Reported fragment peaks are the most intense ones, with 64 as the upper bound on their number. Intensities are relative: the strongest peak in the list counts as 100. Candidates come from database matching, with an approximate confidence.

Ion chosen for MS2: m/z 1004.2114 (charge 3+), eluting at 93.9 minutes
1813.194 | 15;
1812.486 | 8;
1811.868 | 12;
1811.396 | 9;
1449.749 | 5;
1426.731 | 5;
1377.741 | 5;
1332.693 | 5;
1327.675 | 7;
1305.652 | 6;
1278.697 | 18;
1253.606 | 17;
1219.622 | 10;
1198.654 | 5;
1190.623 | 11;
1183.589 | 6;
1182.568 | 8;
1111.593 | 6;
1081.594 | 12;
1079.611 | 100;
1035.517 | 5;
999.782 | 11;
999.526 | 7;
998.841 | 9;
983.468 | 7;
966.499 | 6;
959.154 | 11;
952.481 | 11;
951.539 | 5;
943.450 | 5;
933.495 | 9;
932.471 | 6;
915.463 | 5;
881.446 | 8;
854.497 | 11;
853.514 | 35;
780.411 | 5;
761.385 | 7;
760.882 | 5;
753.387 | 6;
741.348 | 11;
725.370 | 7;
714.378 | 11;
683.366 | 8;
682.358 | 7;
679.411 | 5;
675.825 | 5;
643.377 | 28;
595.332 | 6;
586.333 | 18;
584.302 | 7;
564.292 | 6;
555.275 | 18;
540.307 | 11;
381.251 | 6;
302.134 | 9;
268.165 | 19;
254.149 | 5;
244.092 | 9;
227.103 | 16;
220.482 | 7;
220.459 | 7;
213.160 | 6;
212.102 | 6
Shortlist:
* TAEPGVWLEAQAPVALVAQPEPLPATAGVK, probable
Modified residues: none
Calculated monoisotopic mass: 3009.6175 Da
Bond coverage: 11 of 29
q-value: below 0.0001
Protein match: Kinesin-like protein KIF17 (KIF17, Q9P2E2)
Protein positions: 688-717
Taxon: Homo sapiens
Precursor neutral mass: 3009.612 Da
Stretches of unproven order: T1-E3, P4-V6, L8-E9, A10-Q11, P13-V14, A15-V17, A18-Q19, P20-E21, P22-L23, P24-K30
Interpreted peaks:
1813.194 | 15 = unassigned;
1812.486 | 8 = unassigned;
1811.868 | 12 = unassigned;
1811.396 | 9 = unassigned;
1449.749 | 5 = b14;
1426.731 | 5 = unassigned;
1377.741 | 5 = unassigned;
1332.693 | 5 = unassigned;
1327.675 | 7 = unassigned;
1305.652 | 6 = unassigned;
1278.697 | 18 = y13;
1253.606 | 17 = b12;
1219.622 | 10 = unassigned;
1198.654 | 5 = unassigned;
1190.623 | 11 = y12-NH3;
1183.589 | 6 = unassigned;
1182.568 | 8 = b11;
1111.593 | 6 = unassigned;
1081.594 | 12 = unassigned;
1079.611 | 100 = y11;
1035.517 | 5 = unassigned;
999.782 | 11 = unassigned;
999.526 | 7 = unassigned;
998.841 | 9 = unassigned;
983.468 | 7 = b9;
966.499 | 6 = unassigned;
959.154 | 11 = unassigned;
952.481 | 11 = unassigned;
951.539 | 5 = unassigned;
943.450 | 5 = unassigned;
933.495 | 9 = unassigned;
932.471 | 6 = unassigned;
915.463 | 5 = unassigned;
881.446 | 8 = unassigned;
854.497 | 11 = unassigned;
853.514 | 35 = y9;
780.411 | 5 = unassigned;
761.385 | 7 = unassigned;
760.882 | 5 = unassigned;
753.387 | 6 = unassigned;
741.348 | 11 = b7;
725.370 | 7 = unassigned;
714.378 | 11 = unassigned;
683.366 | 8 = unassigned;
682.358 | 7 = unassigned;
679.411 | 5 = unassigned;
675.825 | 5 = unassigned;
643.377 | 28 = y7;
595.332 | 6 = y12-H2O++;
586.333 | 18 = unassigned;
584.302 | 7 = unassigned;
564.292 | 6 = unassigned;
555.275 | 18 = b6;
540.307 | 11 = y11++;
381.251 | 6 = int PVAL;
302.134 | 9 = b3;
268.165 | 19 = int APV;
254.149 | 5 = int PGV;
244.092 | 9 = unassigned;
227.103 | 16 = int EP;
220.482 | 7 = unassigned;
220.459 | 7 = unassigned;
213.160 | 6 = int LV;
212.102 | 6 = unassigned

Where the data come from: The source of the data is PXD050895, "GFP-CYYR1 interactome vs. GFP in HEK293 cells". Source species: Homo sapiens. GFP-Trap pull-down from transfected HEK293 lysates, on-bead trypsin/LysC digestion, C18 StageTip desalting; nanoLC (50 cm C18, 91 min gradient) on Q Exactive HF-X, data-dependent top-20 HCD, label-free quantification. Sample details: strain: HEK293; material: cell lysate; extract: GFP-Trap affinity pull-down. enzyme=trypsin. Mass spectrometer: Q Exactive HF-X. Fragmentation method: HCD.